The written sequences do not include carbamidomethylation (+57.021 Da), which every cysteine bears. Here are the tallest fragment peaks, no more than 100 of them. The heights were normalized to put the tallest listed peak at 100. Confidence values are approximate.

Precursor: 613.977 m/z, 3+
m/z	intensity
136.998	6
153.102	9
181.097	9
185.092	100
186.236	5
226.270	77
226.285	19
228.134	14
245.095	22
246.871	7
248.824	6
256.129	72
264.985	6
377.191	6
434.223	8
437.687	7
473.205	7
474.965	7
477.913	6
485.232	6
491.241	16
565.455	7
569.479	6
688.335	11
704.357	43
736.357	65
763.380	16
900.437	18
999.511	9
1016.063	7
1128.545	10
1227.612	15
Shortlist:
#1 [Acetyl]-AAAIPM[Oxidation]VEVHSIETGEK, near certain
Mods: acetylation on the N-terminus and oxidation on M6; Chemical formula: C79H130N20O28S; Calculated monoisotopic mass: 1838.9084 Da; Backbone bonds with an ion: 9 of 16; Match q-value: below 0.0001; Protein: Large ribosomal subunit protein uL4 C-terminal domain-containing protein (CHLRE_09g397697v5, A8J0I0); Protein's organism: Chlamydomonas reinhardtii; Residues whose order the peaks leave open: A1-A2, P5-M6, S11-E13, T14-K17
Peaks accounted for: 434.223 y4+ | 763.380 y7+ | 900.437 y8+ | 999.511 y9+ | 1128.545 y10+ | 1227.612 y11+ | 736.357 y13++ | 185.092 b2+ | 256.129 b3+ | 704.357 y13-CH4SO++ | 228.134 a3+ | 245.095 int. PM[Oxidation] | 473.205 int. PM[Oxidation]VE

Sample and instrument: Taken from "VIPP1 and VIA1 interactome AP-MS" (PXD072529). Organisms in this study: Synechocystis sp. PCC 6803 and Chlamydomonas reinhardtii. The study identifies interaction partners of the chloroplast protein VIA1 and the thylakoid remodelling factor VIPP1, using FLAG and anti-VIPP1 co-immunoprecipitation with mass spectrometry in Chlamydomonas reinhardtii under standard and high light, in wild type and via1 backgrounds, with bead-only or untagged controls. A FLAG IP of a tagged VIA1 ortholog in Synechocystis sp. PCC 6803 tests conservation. Sample details: extract: co-immunoprecipitation eluate, in-gel trypsin digest. Protease used: trypsin. The experiment used HCD for fragmentation.